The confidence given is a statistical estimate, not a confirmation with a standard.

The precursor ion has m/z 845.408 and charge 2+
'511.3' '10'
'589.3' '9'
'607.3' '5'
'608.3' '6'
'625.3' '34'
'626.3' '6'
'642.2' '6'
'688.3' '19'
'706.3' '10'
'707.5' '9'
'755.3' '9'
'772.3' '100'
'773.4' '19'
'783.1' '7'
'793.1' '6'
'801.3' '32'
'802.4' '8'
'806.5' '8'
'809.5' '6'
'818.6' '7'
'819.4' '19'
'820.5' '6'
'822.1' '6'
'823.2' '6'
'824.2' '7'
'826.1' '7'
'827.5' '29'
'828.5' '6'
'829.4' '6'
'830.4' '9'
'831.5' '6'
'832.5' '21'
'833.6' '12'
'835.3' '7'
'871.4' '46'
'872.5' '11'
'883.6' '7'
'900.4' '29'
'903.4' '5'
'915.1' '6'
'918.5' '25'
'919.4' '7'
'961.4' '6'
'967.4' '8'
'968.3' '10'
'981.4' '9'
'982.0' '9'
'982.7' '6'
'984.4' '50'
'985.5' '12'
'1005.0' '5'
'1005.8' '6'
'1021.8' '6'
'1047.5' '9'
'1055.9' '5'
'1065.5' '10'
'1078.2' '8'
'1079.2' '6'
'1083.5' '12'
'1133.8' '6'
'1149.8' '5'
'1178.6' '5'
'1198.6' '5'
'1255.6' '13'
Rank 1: EFSAGDVLVFNYNSK - confident, 99%
Modifications: none
Chemical formula: C77H112N18O25
Matched intensity: 65%
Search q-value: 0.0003
From protein: Basic blue protein (KIW84_052530, A0A9D4WQ25)
Residues: 54-68
Neutral mass: 1688.801 Da
Order taken from the database: E1-A4, Y12-K15
Fragment assignments:
- 511.3: y4
- 625.3: y5 +N
- 772.3: y6 +F
- 871.4: y7 +V
- 984.4: y8 +L
- 1083.5: y9 +V
- 1198.6: y10 +D
- 1255.6: y11 +G
- 706.3: b7
- 819.4: b8 +L
- 918.5: b9 +V
- 1065.5: b10 +F
- 608.3: y5-NH3
- 755.3: y6-NH3
- 967.4: y8-NH3
- 589.3: b6-H2O
- 688.3: b7-H2O
- 801.3: b8-H2O
- 900.4: b9-H2O
- 1047.5: b10-H2O
- 626.3: y5 isotope
- 773.4: y6 isotope
- 802.4: b8-H2O isotope
- 820.5: b8 isotope
- 872.5: y7 isotope
- 919.4: b9 isotope
- 985.5: y8 isotope

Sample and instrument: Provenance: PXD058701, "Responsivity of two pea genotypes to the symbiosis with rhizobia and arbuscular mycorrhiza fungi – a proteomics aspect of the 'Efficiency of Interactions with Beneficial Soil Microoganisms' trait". The material is from Lathyrus oleraceus. The study compares root proteome responses of a highly symbiotically responsive pea genotype (k-8274) and a low-responsive genotype (k-3358) grown in non-sterile soil. Plants were left uninoculated, given mineral nitrogen, inoculated with rhizobia, or co-inoculated with rhizobia and arbuscular mycorrhizal fungi, and roots were harvested after four weeks. This deposit holds only a subset of runs (control and rhizobia plus AMF). For digestion, trypsin was used. The instrument was LTQ Orbitrap, and the fragmentation method was CID. Fragments were measured at unit resolution, so match them within 0.5 m/z.